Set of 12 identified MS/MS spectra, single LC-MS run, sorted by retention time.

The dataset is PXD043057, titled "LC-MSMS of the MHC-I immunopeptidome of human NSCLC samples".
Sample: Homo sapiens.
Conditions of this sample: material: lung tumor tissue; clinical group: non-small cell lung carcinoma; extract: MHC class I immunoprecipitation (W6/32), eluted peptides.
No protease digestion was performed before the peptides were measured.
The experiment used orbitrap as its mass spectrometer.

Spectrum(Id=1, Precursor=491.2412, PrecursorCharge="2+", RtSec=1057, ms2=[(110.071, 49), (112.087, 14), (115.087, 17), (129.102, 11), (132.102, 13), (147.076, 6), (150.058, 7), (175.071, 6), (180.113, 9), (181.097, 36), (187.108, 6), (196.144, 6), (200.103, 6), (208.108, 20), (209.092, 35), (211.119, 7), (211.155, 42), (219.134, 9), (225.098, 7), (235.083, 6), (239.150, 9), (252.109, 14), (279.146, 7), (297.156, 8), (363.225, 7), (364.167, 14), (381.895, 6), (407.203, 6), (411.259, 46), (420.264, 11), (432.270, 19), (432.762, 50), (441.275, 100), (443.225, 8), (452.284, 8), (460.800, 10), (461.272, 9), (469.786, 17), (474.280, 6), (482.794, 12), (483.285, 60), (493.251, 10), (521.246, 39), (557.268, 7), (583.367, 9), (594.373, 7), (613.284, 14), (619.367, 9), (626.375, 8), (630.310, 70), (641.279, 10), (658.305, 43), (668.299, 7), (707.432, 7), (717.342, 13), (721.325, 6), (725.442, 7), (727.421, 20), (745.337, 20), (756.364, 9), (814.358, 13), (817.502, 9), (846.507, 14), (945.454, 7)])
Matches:
- QPAQNHSSL: high, 99%
Monoisotopic mass: 980.4676 Da; Bonds covered: 6 of 8; Protein: Volume-regulated anion channel subunit LRRC8C (LRRC8C, Q8TDW0); Location: 60-68
Ion assignments:
y1+: 132.102
y2+: 219.134
y4+: 443.225
y5+: 557.268
y7+: 756.364
b3+: 297.156
y6-NH3+: 668.299
b2-H2O+: 208.108
b2-NH3+: 209.092
b3-H2O+: 279.146
b4-H2O+: 407.203
b5-H2O+: 521.246
b6-H2O+: 658.305
b7-H2O+: 745.337
imm H: 110.071

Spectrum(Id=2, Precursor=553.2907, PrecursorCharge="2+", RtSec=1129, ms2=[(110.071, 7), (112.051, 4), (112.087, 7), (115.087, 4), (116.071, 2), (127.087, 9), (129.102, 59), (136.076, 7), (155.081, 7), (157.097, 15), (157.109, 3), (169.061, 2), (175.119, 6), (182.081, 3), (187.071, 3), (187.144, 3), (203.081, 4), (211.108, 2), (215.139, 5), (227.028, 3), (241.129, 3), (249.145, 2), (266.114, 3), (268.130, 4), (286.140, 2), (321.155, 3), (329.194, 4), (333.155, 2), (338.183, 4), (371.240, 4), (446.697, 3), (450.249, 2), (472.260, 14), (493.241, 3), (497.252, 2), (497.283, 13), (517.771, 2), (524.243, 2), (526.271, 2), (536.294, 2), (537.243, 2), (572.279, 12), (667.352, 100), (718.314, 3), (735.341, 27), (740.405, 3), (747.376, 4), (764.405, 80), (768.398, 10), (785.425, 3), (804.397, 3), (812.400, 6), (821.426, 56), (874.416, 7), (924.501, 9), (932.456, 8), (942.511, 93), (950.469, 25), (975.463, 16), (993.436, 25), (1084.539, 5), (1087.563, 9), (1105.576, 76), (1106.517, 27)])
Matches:
- ITRPNGERY: fairly high, 90%
Monoisotopic mass: 1104.5676 Da; Bonds covered: 5 of 8; Protein: Zinc finger MYM-type protein 3 (ZMYM3, Q14202); Location: 1122-1130
Ion assignments:
y1+: 182.081
y2+: 338.183
y4+: 524.243
y6+: 735.341
b2+: 215.139
b3+: 371.240
b7+: 768.398
b8+: 924.501
y2-NH3+: 321.155
y6-NH3+: 718.314
y7-NH3+: 874.416
y8-NH3+: 975.463
a2+: 187.144
a7+: 740.405
prec+: 1105.576
imm R-NH3: 112.087
imm Y: 136.076

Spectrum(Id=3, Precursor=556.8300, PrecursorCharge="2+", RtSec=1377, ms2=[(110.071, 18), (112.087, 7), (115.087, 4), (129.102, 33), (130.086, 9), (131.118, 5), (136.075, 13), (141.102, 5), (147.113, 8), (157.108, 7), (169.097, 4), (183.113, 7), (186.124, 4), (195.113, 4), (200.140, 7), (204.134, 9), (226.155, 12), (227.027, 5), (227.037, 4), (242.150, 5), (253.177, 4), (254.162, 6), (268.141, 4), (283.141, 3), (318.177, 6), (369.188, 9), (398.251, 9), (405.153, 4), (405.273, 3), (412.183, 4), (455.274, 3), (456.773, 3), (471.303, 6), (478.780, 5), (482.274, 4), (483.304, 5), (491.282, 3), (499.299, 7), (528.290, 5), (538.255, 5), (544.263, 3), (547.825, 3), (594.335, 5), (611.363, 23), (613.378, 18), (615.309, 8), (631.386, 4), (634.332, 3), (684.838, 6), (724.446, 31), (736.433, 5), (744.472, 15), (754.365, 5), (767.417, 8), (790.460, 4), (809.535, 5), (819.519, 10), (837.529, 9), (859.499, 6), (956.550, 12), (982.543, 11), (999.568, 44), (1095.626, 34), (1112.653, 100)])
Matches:
- RPDLKRQSL: fairly high, 90%
Monoisotopic mass: 1111.6462 Da; Bonds covered: 5 of 8; Protein: Zinc finger and BTB domain-containing protein 6 (ZBTB6, Q15916); Location: 415-423
Ion assignments:
y5+: 631.386
y6+: 744.472
y7+: 859.499
y8+: 956.550
y8++: 478.780
b2+: 254.162
b3+: 369.188
b4+: 482.274
b8++: 491.282
y5-H2O+: 613.378
prec-H2O++: 547.825
prec+: 1112.653
imm R-NH3: 112.087

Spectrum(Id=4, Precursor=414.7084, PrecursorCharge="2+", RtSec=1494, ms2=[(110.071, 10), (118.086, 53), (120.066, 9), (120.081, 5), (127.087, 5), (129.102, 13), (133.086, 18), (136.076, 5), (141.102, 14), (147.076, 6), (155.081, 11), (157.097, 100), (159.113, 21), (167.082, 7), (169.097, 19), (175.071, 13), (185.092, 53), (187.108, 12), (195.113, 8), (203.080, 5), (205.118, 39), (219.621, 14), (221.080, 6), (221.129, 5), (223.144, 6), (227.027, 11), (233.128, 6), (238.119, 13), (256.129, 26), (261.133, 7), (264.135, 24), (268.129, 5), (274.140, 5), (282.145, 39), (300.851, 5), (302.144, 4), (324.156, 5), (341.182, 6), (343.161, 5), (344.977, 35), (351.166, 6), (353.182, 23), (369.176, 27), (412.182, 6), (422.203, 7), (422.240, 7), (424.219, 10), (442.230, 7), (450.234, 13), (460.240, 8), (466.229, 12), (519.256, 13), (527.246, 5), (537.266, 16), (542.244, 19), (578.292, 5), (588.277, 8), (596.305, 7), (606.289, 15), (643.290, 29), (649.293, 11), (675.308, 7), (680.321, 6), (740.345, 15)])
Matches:
- SPPSPASSV: high, 99%
Monoisotopic mass: 827.4025 Da; Bonds covered: 7 of 8; Protein: Sickle tail protein homolog (KIAA1217, Q5T5P2); Location: 1896-1904
Ion assignments:
y1+: 118.086
y2+: 205.118
y5+: 460.240
b2+: 185.092
b3+: 282.145
b4+: 369.176
b5+: 466.229
b6+: 537.266
y2-H2O+: 187.108
y3-H2O+: 274.140
y5-H2O+: 442.230
b2-H2O+: 167.082
b3-H2O+: 264.135
b4-H2O+: 351.166
b6-H2O+: 519.256
b7-H2O+: 606.289
a2+: 157.097
a4+: 341.182
int(PA-CO): 141.102
int(SS-CO): 147.076
int(PA): 169.097
int(SS): 175.071
int(PP): 195.113
int(SPA-H2O): 238.119
int(SPA): 256.129
int(SPAS): 343.161
int(PSPA): 353.182
int(PPSPA): 450.234
int(PSPASS): 527.246

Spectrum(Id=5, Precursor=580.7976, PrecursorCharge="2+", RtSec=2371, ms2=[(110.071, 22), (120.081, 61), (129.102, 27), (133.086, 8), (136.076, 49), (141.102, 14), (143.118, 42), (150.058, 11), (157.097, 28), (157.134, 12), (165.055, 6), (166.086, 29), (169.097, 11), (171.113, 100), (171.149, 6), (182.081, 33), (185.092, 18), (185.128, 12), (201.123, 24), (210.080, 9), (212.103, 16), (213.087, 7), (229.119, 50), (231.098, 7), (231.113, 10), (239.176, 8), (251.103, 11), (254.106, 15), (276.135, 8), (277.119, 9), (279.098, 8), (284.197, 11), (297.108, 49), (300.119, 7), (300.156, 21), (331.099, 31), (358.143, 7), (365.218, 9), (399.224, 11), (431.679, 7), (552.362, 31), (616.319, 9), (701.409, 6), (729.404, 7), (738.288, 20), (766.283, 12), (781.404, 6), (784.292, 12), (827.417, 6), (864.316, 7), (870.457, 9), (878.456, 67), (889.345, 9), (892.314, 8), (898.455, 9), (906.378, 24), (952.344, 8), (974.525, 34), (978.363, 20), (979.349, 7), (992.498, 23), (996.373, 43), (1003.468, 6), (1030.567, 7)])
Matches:
- APNPYRQAIM: high, 99%
Monoisotopic mass: 1159.5808 Da; Bonds covered: 6 of 9; Protein: Dymeclin (DYM, Q7RTS9); Location: 300-309
Ion assignments:
y1+: 150.058
y6+: 781.404
y7+: 878.456
y8+: 992.498
b2+: 169.097
b7+: 827.417
b8+: 898.455
a2+: 141.102
a8+: 870.457
imm Y: 136.076

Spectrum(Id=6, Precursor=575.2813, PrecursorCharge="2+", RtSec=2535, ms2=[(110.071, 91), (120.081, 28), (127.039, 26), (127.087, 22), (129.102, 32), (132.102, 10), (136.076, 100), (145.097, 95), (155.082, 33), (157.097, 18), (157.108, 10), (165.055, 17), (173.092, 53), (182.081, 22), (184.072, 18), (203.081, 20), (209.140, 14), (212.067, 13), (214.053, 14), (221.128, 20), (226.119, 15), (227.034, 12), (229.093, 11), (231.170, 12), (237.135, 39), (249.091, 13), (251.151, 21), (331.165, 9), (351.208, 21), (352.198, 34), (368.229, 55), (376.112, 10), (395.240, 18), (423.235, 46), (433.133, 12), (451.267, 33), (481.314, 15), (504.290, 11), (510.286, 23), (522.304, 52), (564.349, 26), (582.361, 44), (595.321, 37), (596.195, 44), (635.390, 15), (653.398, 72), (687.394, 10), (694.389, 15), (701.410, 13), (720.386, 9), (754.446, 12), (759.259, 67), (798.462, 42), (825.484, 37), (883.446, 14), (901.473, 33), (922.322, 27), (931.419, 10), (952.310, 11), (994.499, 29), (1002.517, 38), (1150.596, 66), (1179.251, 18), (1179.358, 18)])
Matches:
- TM[Oxidation]CPHILRY: high, 98%
Monoisotopic mass: 1148.5471 Da; Bonds covered: 6 of 8; Protein: Eukaryotic translation initiation factor 3 subunit E (EIF3E, P60228); Location: 248-256
Ion assignments:
y1+: 182.081
y3+: 451.267
y4+: 564.349
y5+: 701.410
y5++: 351.208
y6+: 798.462
y7+: 901.473
b2+: 249.091
imm H: 110.071
imm Y: 136.076

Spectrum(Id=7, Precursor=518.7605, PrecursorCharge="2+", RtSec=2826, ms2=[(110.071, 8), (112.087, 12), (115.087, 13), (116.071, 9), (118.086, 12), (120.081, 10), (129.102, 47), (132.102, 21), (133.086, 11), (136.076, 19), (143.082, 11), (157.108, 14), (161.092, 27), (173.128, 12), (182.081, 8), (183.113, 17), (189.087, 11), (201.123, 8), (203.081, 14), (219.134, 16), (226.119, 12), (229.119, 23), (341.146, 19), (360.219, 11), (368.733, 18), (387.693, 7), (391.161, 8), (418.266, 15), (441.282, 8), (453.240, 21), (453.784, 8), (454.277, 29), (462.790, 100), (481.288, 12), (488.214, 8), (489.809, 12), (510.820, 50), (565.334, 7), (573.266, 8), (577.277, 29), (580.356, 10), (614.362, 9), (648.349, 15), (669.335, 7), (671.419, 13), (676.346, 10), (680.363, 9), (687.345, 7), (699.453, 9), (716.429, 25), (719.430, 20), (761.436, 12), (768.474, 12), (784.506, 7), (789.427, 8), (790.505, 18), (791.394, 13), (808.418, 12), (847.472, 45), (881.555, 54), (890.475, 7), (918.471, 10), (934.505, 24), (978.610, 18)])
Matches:
- MPQDFKASL: fairly high, 90%
Monoisotopic mass: 1035.5059 Da; Bonds covered: 7 of 8; Protein: Solute carrier organic anion transporter family member 2B1 (SLCO2B1, O94956); Location: 152-160
Ion assignments:
y1+: 132.102
y2+: 219.134
y4+: 418.266
y5+: 565.334
y6+: 680.363
y7+: 808.418
y8++: 453.240
y2-H2O+: 201.123
y7-NH3+: 791.394
imm F: 120.081
Likely also present: TSMTRVIEV (2+), giving y1+ 118.086, b2+ 189.087, b5+ 577.277, b6+ 676.346, y6+ 716.429, b7+ 789.427, y7+ 847.472, b8+ 918.471, y8+ 934.505

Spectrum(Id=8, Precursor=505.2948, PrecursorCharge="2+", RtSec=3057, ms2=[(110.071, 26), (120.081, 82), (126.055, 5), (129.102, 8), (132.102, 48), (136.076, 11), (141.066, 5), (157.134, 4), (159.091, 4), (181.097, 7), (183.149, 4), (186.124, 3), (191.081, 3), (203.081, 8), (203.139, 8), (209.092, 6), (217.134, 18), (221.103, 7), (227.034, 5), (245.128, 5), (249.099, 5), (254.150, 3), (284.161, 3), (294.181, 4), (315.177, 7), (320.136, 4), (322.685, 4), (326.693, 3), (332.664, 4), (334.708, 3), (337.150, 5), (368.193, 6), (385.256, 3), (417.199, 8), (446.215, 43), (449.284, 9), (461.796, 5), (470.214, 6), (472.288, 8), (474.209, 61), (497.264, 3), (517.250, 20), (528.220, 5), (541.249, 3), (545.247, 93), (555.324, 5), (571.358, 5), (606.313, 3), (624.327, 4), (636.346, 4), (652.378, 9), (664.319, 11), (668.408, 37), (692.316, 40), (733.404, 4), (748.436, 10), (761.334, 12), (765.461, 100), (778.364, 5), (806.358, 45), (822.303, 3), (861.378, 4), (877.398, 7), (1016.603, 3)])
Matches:
- FPPPVSPRL: high, 99%
Monoisotopic mass: 1008.5757 Da; Bonds covered: 6 of 8; Protein: E3 ubiquitin-protein ligase CBL-B (CBLB, Q13191); Location: 972-980
Ion assignments:
y1+: 132.102
y3+: 385.256
y4+: 472.288
y5+: 571.358
y6+: 668.408
y6++: 334.708
y7+: 765.461
b2+: 245.128
y7-NH3+: 748.436
a2+: 217.134
int(PVS): 284.161
int(PPV): 294.181
imm F: 120.081

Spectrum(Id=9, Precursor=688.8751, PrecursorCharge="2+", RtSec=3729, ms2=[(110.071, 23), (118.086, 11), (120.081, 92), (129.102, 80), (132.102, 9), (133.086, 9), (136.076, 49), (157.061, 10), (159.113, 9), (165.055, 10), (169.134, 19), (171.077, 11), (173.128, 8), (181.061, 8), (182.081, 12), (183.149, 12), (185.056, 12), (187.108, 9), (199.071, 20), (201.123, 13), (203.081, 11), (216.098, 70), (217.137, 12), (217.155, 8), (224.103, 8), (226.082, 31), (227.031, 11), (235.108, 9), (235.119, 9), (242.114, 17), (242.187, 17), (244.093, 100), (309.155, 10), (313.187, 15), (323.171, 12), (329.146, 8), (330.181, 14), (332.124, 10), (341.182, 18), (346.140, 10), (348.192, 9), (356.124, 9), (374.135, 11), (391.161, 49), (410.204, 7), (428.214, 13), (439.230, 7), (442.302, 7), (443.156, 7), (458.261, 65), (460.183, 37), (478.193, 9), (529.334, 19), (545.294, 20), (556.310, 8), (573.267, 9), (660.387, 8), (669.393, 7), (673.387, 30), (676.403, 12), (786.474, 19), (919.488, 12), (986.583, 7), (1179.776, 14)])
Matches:
- NEFSILKSPGSVV: high, 99%
Monoisotopic mass: 1375.7347 Da; Bonds covered: 9 of 12; Protein: Renin receptor (ATP6AP2, O75787); Location: 17-29
Ion assignments:
y1+: 118.086
y2+: 217.155
y5+: 458.261
y6+: 545.294
y7+: 673.387
y8+: 786.474
y10+: 986.583
b2+: 244.093
b3+: 391.161
b4+: 478.193
b8+: 919.488
b2-H2O+: 226.082
b3-NH3+: 374.135
b4-H2O+: 460.183
b5-H2O+: 573.267
a2+: 216.098
int(SV-CO): 159.113
int(SI-CO): 173.128
int(SV): 187.108
int(SI): 201.123
int(SPG-H2O): 224.103
int(FS): 235.108
int(SPG): 242.114
int(LK): 242.187
int(KSP): 313.187
int(SPGS): 329.146
int(FSI-H2O): 330.181
int(PGSV): 341.182
int(FSI): 348.192
int(SILK): 442.302
imm F: 120.081

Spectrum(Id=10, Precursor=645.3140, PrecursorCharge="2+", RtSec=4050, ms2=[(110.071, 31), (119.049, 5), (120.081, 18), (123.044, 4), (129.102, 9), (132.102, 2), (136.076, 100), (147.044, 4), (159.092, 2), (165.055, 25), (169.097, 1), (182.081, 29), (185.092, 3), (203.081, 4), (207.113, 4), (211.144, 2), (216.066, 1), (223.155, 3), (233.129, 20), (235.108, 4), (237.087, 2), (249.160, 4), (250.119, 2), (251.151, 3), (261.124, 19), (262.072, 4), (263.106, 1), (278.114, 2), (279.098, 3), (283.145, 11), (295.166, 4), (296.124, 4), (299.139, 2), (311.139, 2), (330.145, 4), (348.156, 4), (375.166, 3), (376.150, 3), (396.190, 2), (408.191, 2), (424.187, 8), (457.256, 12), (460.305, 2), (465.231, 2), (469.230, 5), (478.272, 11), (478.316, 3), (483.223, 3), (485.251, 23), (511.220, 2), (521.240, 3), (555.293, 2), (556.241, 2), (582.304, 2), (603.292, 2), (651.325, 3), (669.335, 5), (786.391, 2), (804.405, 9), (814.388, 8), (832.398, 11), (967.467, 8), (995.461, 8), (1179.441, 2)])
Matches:
- SFLHPSYYLY: high, 99%
Monoisotopic mass: 1288.6128 Da; Bonds covered: 7 of 9; Protein: Ski-like protein (SKIL, P12757); Location: 394-403
Ion assignments:
y1+: 182.081
y2+: 295.166
b2+: 235.108
b4+: 485.251
b5+: 582.304
b6+: 669.335
b7+: 832.398
b8+: 995.461
b6-H2O+: 651.325
b7-H2O+: 814.388
a2+: 207.113
a4+: 457.256
a7+: 804.405
a8+: 967.467
int(PS): 185.092
int(LH-CO): 223.155
int(LH): 251.151
int(PSY-H2O): 330.145
int(PSY): 348.156
int(PSYY): 511.220
imm H: 110.071
imm F: 120.081
imm Y: 136.076

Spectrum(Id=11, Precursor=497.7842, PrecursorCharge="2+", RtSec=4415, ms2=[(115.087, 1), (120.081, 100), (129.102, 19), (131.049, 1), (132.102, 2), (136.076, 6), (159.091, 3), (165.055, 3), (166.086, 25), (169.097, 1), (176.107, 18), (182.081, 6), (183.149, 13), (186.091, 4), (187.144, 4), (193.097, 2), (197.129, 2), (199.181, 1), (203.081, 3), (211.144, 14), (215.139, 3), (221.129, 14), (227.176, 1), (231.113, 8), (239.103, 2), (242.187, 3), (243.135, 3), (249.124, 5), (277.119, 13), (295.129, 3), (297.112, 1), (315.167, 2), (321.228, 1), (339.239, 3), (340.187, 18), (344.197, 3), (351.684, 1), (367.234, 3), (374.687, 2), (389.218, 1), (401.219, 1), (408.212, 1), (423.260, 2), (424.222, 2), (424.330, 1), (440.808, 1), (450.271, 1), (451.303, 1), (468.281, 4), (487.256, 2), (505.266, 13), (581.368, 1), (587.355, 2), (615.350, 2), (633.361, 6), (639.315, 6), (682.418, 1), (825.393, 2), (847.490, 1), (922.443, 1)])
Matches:
- FTLKPLEF: high, 99%
Monoisotopic mass: 993.5535 Da; Bonds covered: 7 of 7; Protein: HLA class II histocompatibility antigen, DM alpha chain (HLA-DMA, P28067); Location: 132-139
Ion assignments:
y1+: 166.086
y2+: 295.129
y3+: 408.212
y4+: 505.266
y5+: 633.361
y7+: 847.490
b2+: 249.124
b5+: 587.355
y2-H2O+: 277.119
y4-H2O+: 487.256
y5-H2O+: 615.350
b2-H2O+: 231.113
b3-H2O+: 344.197
a2+: 221.129
int(PL-CO): 183.149
int(TL-CO): 187.144
int(TL-H2O): 197.129
int(PL): 211.144
int(TL): 215.139
int(LK): 242.187
int(LE): 243.135
int(LKP): 339.239
int(PLE): 340.187
int(KPLE): 468.281
imm F: 120.081

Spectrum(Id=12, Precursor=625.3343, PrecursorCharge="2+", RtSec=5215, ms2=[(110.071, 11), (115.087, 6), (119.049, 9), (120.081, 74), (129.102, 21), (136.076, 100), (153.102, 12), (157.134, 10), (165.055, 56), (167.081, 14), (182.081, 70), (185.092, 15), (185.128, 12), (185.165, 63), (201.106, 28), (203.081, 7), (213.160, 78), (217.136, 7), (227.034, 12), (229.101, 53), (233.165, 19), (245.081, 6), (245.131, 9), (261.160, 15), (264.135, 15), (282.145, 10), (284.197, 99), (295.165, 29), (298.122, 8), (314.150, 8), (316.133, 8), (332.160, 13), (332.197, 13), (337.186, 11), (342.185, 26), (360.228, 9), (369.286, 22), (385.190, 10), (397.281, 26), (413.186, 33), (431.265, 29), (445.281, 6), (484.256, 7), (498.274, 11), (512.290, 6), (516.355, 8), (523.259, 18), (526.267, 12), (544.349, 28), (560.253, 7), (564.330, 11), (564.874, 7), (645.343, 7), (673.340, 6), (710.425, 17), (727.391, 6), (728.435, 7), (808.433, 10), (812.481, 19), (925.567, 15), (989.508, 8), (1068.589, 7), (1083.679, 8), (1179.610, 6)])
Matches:
- FLFRYILDY: fairly high, 90%
Monoisotopic mass: 1248.6543 Da; Bonds covered: 4 of 8
Ion assignments:
y1+: 182.081
y7+: 989.508
b2+: 261.160
b4+: 564.330
b5+: 727.391
b8+: 1068.589
a2+: 233.165
imm F: 120.081
imm Y: 136.076
Likely also present: IVAIFPSPMLY (2+), giving b2+ 213.160, b3+ 284.197, y2+ 295.165, b4+ 397.281, y4+ 523.259, b5+ 544.349, b7+ 728.435